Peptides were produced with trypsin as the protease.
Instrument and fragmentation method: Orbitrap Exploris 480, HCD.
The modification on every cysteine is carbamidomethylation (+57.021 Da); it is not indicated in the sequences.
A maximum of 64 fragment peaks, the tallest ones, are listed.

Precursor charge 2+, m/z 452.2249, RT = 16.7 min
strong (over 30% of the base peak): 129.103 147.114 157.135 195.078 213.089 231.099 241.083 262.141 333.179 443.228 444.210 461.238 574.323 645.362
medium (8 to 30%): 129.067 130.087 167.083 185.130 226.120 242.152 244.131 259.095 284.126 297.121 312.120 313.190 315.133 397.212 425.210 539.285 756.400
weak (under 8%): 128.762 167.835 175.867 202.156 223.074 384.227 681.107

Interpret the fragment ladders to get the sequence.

Precursor m/z 452.2249, charge 2+, neutral mass 902.435 Da.

y series from the C-terminal end, starting value H2O + H+ (19.018):
y1 147.114: +128.096 = K
y2 262.141: +115.027 = D
y3 333.179: +71.038 = A
y4 461.238: +128.059 = Q
y5 574.323: +113.085 = L/I
y6 645.362: +71.039 = A
Between the last y ion and the whole peptide (MH+): 258.08 = perhaps E + E

Putting the steps together: [gap 258.08]ALQADK. This is not a full sequence. L stands for leucine or isoleucine, which have the same mass.

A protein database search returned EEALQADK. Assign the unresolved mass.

258.08 = EE (calculated 258.085)
Calculated mass 902.435 Da; observed 902.435 Da.

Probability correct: 0.99
Fragment matches: [(147.114, "y1+"), (262.141, "y2+"), (333.179, "y3+"), (461.238, "y4+"), (574.323, "y5+"), (645.362, "y6+"), (259.095, "b2+"), (129.103, "y1-H2O+"), (130.087, "y1-NH3+"), (244.131, "y2-H2O+"), (443.228, "y4-H2O+"), (444.210, "y4-NH3+"), (756.400, "y7-H2O+"), (241.083, "b2-H2O+"), (312.120, "b3-H2O+"), (425.210, "b4-H2O+"), (231.099, "a2+"), (157.135, "internal AL-CO"), (185.130, "internal AL"), (242.152, "internal LQ"), (313.190, "internal ALQ"), (315.133, "internal QAD"), (384.227, "internal ALQA")]